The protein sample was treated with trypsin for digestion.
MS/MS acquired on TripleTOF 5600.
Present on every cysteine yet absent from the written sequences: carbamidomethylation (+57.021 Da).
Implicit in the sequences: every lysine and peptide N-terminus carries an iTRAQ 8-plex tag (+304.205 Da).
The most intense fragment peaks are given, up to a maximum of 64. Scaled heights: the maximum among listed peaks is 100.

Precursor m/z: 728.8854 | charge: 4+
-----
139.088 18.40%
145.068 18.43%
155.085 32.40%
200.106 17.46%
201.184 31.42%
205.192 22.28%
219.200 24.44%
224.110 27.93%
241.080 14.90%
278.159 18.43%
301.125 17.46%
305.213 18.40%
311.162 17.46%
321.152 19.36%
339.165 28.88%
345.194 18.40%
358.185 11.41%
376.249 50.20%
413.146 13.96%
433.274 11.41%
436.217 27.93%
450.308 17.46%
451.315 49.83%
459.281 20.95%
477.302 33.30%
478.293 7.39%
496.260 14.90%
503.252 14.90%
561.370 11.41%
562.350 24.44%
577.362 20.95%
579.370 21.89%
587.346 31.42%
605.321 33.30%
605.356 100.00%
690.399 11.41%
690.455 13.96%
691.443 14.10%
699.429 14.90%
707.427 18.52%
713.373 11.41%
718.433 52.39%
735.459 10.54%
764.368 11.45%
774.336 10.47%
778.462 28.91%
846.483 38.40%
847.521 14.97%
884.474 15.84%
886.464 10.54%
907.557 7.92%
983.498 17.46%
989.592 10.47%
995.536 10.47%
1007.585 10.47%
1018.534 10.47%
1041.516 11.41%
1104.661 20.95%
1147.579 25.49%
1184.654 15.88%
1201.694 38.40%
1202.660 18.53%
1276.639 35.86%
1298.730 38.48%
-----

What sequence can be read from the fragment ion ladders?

Converting the precursor at m/z 728.8854 (4+) to neutral mass gives 2911.512 Da.

y series, read from the C-terminus, beginning at water plus a proton (19.018):
y1 451.315: +432.297 = K(+304.21)
y2 579.370: +128.055 = Q
y3 707.427: +128.057 = Q
y4 778.462: +71.035 = A
y6 1007.585: +229.123 = a gap that could be Q + T
y8 1201.694: +194.109 = maybe P + P
y9 1298.730: +97.036 = P
Whole peptide (MH+) minus the last y ion: 1613.79 = residues not identified by this step

b series, N-terminal residue first, counted from a proton (1.007):
b1 376.249: +375.242 = A with the terminal +304.21
b2 477.302: +101.053 = T
b3 605.356: +128.054 = Q
b4 718.433: +113.077 = L/I
b5 846.483: +128.050 = Q
b7 1018.534: +172.051 = a gap that could be D + G
b8 1147.579: +129.045 = E
b9 1276.639: +129.060 = E

Given the precursor mass, the b ion at 1276.639 and the y ion at 1298.730 break bonds that are 338.16 apart: residues not identified by this step

Putting the steps together: ATQLQ<172.051>EE<338.16>P<194.109><229.123>AQQK. This is not a full sequence. I and L are not distinguished.

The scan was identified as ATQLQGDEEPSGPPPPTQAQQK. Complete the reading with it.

172.051: GD, 172.048 by calculation
338.16: PSGP, 338.159 by calculation
194.109: PP, 194.106 by calculation
229.123: TQ, 229.106 by calculation
Whole peptide: calculated 2911.514 Da, measured 2911.512.

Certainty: 99%
Annotation: whole tag = 305.213; PSGP internal = 339.165; b1 = 376.249; PSGPP internal = 436.217; y1 = 451.315; b2-H2O = 459.281; b2 = 477.302; y2-NH3 = 562.350; a3 = 577.362; y2 = 579.370; b3-H2O = 587.346; b3 = 605.356; y3-NH3 = 690.399; y3 = 707.427; b4 = 718.433; y4 = 778.462; b5 = 846.483; y6 = 1007.585; b7 = 1018.534; b8 = 1147.579; y8-NH3 = 1184.654; y8 = 1201.694; b9 = 1276.639; y9 = 1298.730